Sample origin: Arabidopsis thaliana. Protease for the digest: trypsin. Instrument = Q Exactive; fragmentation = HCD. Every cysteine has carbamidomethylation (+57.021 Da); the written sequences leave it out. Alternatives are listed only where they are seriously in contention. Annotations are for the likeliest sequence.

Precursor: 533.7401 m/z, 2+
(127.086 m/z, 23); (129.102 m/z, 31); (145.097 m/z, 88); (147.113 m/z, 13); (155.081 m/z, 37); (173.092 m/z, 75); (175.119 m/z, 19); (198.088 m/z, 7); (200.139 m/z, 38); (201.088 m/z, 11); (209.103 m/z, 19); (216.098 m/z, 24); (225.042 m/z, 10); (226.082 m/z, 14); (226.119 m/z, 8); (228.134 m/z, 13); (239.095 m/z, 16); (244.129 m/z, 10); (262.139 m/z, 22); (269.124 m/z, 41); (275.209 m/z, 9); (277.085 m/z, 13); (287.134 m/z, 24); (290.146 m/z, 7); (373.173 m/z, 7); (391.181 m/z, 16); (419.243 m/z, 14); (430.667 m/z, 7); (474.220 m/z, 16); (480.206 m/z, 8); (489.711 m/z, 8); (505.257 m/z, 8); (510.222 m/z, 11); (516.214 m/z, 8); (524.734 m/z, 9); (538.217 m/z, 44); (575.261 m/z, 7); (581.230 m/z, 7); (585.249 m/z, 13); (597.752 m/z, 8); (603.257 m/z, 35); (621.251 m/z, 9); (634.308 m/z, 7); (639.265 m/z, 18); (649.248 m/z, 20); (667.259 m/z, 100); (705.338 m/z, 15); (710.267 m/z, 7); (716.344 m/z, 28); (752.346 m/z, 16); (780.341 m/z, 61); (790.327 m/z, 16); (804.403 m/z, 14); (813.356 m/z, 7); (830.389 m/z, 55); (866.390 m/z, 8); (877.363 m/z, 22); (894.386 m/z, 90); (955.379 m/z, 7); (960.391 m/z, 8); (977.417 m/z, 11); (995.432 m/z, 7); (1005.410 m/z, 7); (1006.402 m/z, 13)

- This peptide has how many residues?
  A total of 9 residues.

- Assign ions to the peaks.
  147.113  y1
262.139  y2
391.181  y3
538.217  y4
667.259  y5
780.341  y6
894.386  y7
995.432  y8
173.092  b2
287.134  b3
129.102  y1-H2O
244.129  y2-H2O
373.173  y3-H2O
474.220  y4-CH4SO
603.257  y5-CH4SO
649.248  y5-H2O
716.344  y6-CH4SO
830.389  y7-CH4SO
877.363  y7-NH3
977.417  y8-H2O
489.711  y8-NH3++
155.081  b2-H2O
269.124  b3-H2O
145.097  a2
524.734  precursor-H2O++
198.088  internal TN-H2O
200.139  internal NL-CO
216.098  internal TN
228.134  internal NL
277.085  internal EM(+15.99)

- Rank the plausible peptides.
  ATNLEM(+15.99)ES(+27.99)K - 90%

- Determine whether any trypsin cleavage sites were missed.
  No, none.

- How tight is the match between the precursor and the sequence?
  The m/z should be 533.7397 in theory, so the error is +0.8 ppm.

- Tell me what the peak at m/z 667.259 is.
  m/z 667.259 = y5; the last 5 residues (EMESK), charge 1+.

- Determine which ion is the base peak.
  The ion observed at m/z 667.259 is y5. It represents the last 5 residues (EMESK), charge 1+.